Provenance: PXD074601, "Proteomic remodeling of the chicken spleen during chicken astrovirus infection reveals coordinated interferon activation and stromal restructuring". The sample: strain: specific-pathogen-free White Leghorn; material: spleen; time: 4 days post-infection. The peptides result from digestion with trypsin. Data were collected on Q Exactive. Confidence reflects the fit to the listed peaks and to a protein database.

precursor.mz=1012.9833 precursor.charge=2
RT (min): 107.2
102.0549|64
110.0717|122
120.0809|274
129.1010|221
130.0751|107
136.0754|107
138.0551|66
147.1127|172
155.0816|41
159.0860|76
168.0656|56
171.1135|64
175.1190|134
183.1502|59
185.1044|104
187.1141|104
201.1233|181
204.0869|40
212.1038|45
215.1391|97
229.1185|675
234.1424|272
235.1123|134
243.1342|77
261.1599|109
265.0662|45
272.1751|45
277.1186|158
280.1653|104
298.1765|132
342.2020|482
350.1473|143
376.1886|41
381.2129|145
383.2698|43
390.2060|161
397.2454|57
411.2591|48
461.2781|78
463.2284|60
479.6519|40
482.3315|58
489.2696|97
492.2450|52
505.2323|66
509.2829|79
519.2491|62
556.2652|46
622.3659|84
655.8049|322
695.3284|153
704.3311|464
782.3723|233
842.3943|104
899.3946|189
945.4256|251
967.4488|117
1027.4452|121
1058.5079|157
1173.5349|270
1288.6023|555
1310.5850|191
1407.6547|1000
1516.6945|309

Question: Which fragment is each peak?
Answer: 147.1127 [y(1) +K], 234.1424 [y(2) +S], 381.2129 [y(3) +F], 695.3284 [y(6) +GEQ], 782.3723 [y(7) +S], 945.4256 [y(8) +Y], 1058.5079 [y(9) +L], 1173.5349 [y(10) +D], 1310.5850 [y(11) +H], 655.8049 [y(11)++], 1407.6547 [y(12) +P], 704.3311 [y(12)++], 842.3943 [y(14)++ +FE], 229.1185 [b(2) +VE], 342.2020 [b(3) +L], 489.2696 [b(4) +F], 967.4488 [b(8)], 1516.6945 [b(13)], 129.1010 [y(1)-H2O], 492.2450 [y(4)-NH3], 201.1233 [a(2)], 461.2781 [a(4)], 215.1391 [int(EL-CO)], 243.1342 [int(EL)], 261.1599 [int(LF)], 277.1186 [int(FE)], 350.1473 [int(PHD)], 463.2284 [int(PHDL)], 102.0549 [immonium E], 110.0717 [immonium H], 120.0809 [immonium F], 136.0754 [immonium Y]

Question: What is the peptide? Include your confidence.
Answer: VELFEPHDLYSGEQFSK
Est. probability: 0.99